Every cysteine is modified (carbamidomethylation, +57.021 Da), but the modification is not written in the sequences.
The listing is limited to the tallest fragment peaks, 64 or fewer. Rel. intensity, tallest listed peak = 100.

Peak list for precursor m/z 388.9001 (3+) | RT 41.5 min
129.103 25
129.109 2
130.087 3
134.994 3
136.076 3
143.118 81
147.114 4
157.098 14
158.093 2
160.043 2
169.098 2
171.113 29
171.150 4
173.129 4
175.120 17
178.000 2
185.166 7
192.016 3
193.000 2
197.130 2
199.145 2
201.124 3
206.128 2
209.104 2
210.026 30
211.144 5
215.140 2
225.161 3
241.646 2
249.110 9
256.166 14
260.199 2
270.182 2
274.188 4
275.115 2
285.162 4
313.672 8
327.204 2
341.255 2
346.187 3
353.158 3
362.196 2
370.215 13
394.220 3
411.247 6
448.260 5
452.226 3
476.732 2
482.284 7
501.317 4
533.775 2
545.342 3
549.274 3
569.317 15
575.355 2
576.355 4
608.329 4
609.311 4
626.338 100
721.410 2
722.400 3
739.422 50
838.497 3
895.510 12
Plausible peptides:
* AVVGVIGSAHVR - 99%
Mods: none
Calculated mass: 1163.6775 Da
Bond coverage: 10 of 11
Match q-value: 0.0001
Protein match: Uncharacterized protein (CHLRE_12g492350v5, A0A2K3D1X5)
Protein positions: 644-655
Measured neutral mass: 1163.678 Da
Order not shown by the fragments: A1-V2
Fragment ions: {"175.120": "y1", "274.188": "y2", "411.247": "y3", "206.128": "y3(2+)", "482.284": "y4", "241.646": "y4(2+)", "569.317": "y5", "285.162": "y5(2+)", "626.338": "y6", "313.672": "y6(2+)", "739.422": "y7", "370.215": "y7(2+)", "838.497": "y8", "895.510": "y9", "448.260": "y9(2+)", "171.113": "b2", "270.182": "b3", "327.204": "b4", "158.093": "y1-NH3", "394.220": "y3-NH3", "608.329": "y6-H2O", "609.311": "y6-NH3", "721.410": "y7-H2O", "722.400": "y7-NH3", "143.118": "a2", "129.103": "int VG-CO", "157.098": "int VG", "171.150": "int VV-CO", "199.145": "int VV", "209.104": "int AH", "256.166": "int VVG", "353.158": "int GSAH"}

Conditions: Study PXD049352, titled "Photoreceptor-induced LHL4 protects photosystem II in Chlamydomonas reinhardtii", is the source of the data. The biological material was derived from Chlamydomonas reinhardtii. Cleaved with trypsin. Analysis was carried out on Orbitrap Exploris 480.